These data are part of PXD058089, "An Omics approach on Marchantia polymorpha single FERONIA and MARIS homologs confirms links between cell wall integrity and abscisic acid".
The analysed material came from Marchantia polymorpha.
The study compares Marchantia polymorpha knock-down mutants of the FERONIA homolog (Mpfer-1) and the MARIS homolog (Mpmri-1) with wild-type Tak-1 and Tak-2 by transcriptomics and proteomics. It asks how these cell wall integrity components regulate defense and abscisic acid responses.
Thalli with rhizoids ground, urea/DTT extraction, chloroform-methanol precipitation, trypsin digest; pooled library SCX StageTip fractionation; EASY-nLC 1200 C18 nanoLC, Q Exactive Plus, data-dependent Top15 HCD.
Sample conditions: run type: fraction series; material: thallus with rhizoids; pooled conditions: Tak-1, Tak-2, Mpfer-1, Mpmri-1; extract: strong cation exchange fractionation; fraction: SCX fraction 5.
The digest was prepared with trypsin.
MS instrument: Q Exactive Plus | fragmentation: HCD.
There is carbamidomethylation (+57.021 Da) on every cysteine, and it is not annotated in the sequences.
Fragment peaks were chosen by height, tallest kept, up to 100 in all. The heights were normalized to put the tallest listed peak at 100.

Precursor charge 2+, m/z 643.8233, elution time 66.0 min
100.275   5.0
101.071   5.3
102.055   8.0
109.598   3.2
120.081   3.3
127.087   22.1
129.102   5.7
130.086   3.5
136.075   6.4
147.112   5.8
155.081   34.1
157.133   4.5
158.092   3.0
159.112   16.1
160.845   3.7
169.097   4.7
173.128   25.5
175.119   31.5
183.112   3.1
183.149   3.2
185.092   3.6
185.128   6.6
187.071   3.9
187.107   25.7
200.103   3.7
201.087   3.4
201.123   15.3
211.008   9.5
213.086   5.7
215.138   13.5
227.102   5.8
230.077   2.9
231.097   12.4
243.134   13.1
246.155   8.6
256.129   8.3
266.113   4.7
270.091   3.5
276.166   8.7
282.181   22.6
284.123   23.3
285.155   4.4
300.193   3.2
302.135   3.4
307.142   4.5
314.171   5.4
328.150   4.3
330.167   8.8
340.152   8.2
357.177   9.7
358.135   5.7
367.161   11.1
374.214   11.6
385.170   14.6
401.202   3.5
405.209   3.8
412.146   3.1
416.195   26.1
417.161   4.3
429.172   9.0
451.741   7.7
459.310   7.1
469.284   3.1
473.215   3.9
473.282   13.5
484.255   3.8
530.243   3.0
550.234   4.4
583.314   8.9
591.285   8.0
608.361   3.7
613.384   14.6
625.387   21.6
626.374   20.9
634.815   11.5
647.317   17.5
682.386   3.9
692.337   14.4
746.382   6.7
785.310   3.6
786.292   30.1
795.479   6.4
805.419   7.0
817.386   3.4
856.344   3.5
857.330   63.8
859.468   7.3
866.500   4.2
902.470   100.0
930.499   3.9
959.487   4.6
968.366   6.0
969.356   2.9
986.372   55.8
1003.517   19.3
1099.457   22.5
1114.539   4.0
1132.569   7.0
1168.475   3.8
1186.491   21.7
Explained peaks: 102.055: Imm-E, 127.087: a2, 155.081: b2, 158.092: y1-NH3, 175.119: y1, 256.129: a3, 266.113: b3-H2O, 276.166: y2, 284.123: b3, 328.150: internal-PET, 357.177: a4, 367.161: b4-H2O, 385.170: b4, 405.209: y3, 451.741: y7²⁺, 591.285: y4, 634.815: p-H2O²⁺, 692.337: y5, 805.419: y6, 902.470: y7, 1003.517: y8, 1114.539: y9-H2O, 1132.569: y9
Suggested sequence: GPETPLTWETR
Estimated probability: 99%
Other candidates: none close
Molecular formula: C57H87N15O19
Theoretical neutral mass: 1285.6303 Da
Intensity explained: 33%
Cleavages seen: 9 of 10
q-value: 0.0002
Stretches of unproven order: G1-P2